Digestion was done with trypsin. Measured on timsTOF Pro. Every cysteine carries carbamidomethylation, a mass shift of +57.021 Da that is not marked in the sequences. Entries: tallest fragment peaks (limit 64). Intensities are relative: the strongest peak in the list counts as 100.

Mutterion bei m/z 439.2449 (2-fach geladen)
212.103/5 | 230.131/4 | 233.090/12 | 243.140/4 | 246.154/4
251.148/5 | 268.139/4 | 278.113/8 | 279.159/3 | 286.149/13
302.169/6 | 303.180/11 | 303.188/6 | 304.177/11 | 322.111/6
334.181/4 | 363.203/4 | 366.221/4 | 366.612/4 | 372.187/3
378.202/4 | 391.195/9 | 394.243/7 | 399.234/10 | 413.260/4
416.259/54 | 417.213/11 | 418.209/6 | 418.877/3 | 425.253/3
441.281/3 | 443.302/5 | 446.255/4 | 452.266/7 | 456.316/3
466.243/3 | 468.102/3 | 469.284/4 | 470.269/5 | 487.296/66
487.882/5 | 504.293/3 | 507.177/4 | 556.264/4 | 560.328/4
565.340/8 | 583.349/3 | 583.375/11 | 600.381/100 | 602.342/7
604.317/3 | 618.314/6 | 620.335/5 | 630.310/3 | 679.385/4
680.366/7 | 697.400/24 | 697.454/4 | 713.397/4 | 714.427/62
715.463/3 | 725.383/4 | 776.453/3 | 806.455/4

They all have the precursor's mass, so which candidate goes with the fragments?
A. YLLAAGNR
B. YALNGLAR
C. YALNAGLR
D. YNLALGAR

D, peptide YNLALGAR.

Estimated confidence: very strong, 99%
Ions assigned: 246.154 = y2 | 278.113 = b2 | 286.149 = y3-NH3 | 303.180 = y3 | 363.203 = a3 | 391.195 = b3 | 399.234 = y4-NH3 | 416.259 = y4 | 470.269 = y5-NH3 | 487.296 = y5 | 583.349 = y6-NH3 | 600.381 = y6 | 697.400 = y7-NH3 | 714.427 = y7